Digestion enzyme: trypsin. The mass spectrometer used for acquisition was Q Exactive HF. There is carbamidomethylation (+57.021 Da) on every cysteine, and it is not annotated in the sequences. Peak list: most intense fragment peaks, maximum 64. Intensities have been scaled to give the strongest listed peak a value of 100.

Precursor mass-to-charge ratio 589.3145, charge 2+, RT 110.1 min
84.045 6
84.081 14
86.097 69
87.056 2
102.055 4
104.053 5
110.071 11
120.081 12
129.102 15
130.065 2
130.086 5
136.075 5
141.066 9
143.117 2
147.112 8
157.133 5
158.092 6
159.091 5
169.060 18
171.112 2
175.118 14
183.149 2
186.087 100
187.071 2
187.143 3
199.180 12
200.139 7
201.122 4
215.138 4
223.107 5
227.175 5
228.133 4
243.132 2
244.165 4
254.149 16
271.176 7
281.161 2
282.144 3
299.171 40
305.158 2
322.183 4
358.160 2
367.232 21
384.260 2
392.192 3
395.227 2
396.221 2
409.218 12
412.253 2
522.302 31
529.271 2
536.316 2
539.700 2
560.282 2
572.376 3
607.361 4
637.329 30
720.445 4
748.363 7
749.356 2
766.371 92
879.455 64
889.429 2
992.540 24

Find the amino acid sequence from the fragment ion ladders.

With m/z 589.3145 and charge 2+, the precursor has a neutral mass of 1176.614 Da.

Start at 19.018 (water plus a proton) and follow the y series from the C-terminus:
y1 175.118: +156.100 = R
y2 322.183: +147.065 = F
y3 409.218: +87.035 = S
y4 522.302: +113.084 = L/I
y5 637.329: +115.027 = D
y6 766.371: +129.042 = E
y7 879.455: +113.084 = L/I
y8 992.540: +113.085 = L/I
Remaining mass between the last y ion and MH+: 185.08 = a gap (could be A + N, or G + Q, in either order)

From the N-terminus, the b series, with one proton (1.007) as its origin:
b2 186.087: +185.080 = a gap (could be A + N, or G + Q, in either order)
b3 299.171: +113.084 = L/I
b4 412.253: +113.082 = L/I

That gives <185.080>LLEDLSFR; these steps do not settle the rest. L = Leu or Ile.

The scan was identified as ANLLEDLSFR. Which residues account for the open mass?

The gap of 185.080 is AN, calculated 185.080.
Calculated mass 1176.614 Da; observed 1176.614 Da.

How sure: confident, 99%
Marked peaks: 186.087 (b(2)+) | 766.371 (y(6)+) | 86.097 (imm. L/I) | 879.455 (y(7)+) | 299.171 (b(3)+) | 522.302 (y(4)+) | 637.329 (y(5)+) | 992.540 (y(8)+) | 169.060 (b(2)-NH3+) | 175.118 (y(1)+) | 120.081 (imm. F) | 409.218 (y(3)+) | 199.180 (int LL-CO) | 748.363 (y(6)-H2O+) | 200.139 (int NL-CO) | 271.176 (a(3)+) | 158.092 (a(2)+) | 84.045 (imm. E-H2O) | 227.175 (int LL) | 201.122 (int LS) | 322.183 (y(2)+) | 228.133 (int NL) | 215.138 (int LE-CO) | 102.055 (imm. E) | 392.192 (y(3)-NH3+) | 282.144 (b(3)-NH3+) | 243.132 (int LE) | 395.227 (b(4)-NH3+) | 358.160 (int LED) | 87.056 (imm. N) | 305.158 (y(2)-NH3+) | 281.161 (b(3)-H2O+) | 412.253 (b(4)+) | 384.260 (a(4)+)